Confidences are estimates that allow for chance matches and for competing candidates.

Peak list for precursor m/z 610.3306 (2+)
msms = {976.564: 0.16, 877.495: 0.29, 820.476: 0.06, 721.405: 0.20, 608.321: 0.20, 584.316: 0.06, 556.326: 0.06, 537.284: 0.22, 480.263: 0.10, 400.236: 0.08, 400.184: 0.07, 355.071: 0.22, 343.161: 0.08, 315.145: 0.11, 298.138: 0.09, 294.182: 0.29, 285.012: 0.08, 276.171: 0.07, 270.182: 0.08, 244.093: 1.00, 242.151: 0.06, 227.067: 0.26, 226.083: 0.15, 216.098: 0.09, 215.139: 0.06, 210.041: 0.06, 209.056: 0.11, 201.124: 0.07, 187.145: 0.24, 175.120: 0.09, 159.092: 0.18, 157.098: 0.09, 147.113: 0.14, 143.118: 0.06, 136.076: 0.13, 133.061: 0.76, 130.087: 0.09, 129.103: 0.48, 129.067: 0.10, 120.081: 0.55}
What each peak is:
y1+: 147.113
y2+: 294.182
y3+: 480.263
y4+: 537.284
y5+: 608.321
y6+: 721.405
y7+: 820.476
y8+: 877.495
y9+: 976.564
b2+: 244.093
b3+: 343.161
b4+: 400.184
y1-H2O+: 129.103
y1-NH3+: 130.087
y2-H2O+: 276.171
b2-H2O+: 226.083
b2-NH3+: 227.067
a2+: 216.098
internal AG: 129.067
internal VG: 157.098
internal LAG: 242.151
internal GVL: 270.182
internal AGW: 315.145
Imm-F: 120.081
Imm-W: 159.092
Ranked matches:
- DQVGVLAGWFK: 0.99
Calculated monoisotopic mass: 1218.6397 Da
Share of listed intensity explained: 70%
Cleavages seen: 9 of 10
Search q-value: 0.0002

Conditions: Sample source (organism): Homo sapiens. The sample: strain: HEK293T; material: cells; genotype: Flag-YAP with HA-TAK1 overexpression; extract: anti-Flag immunoprecipitate (YAP). Proteins were subjected to digestion with trypsin. Mass spectrometer LTQ Orbitrap Elite, fragmentation HCD.